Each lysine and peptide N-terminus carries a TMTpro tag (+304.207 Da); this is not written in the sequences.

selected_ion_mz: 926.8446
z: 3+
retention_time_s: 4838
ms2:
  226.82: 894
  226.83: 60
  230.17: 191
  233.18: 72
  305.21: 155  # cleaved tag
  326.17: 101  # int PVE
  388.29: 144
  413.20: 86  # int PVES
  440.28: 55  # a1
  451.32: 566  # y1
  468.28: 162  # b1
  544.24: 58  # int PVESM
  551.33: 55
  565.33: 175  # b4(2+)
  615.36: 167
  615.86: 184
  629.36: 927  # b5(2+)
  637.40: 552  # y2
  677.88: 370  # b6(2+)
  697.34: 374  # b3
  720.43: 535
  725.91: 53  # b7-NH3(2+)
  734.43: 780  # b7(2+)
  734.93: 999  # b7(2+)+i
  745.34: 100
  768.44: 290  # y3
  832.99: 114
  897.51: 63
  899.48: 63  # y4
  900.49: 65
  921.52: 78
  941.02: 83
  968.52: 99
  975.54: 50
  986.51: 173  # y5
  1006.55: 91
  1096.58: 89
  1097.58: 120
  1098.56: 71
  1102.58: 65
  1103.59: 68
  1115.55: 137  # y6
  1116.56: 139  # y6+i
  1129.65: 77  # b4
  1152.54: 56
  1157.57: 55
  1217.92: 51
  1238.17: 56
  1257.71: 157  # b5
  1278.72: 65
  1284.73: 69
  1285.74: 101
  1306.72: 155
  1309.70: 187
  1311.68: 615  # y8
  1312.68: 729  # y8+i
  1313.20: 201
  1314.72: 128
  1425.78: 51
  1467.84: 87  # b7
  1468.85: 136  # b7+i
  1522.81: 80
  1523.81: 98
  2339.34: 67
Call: YNDKQPIPVESMMWK (confidence 0.99)
Formula: C108[13C]21H203N23[15N]6O33S2
Monoisotopic mass: 2777.5066 Da
Mass error: +1.9 ppm
Bond coverage: 12 of 14
Species: Bdellovibrio bacteriovorus
Neutral mass: 2777.512 Da
Stretches of unproven order: N2-D3, P8-V9

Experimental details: This one is from Bdellovibrio bacteriovorus HD100. Recorded for this sample: strain: HD100 and K-12 MG1655; material: cell pellet; genotype: wild type; medium: Ca/HEPES buffer. The peptides come from proteins digested with trypsin. The peptides were measured on Orbitrap Fusion Lumos.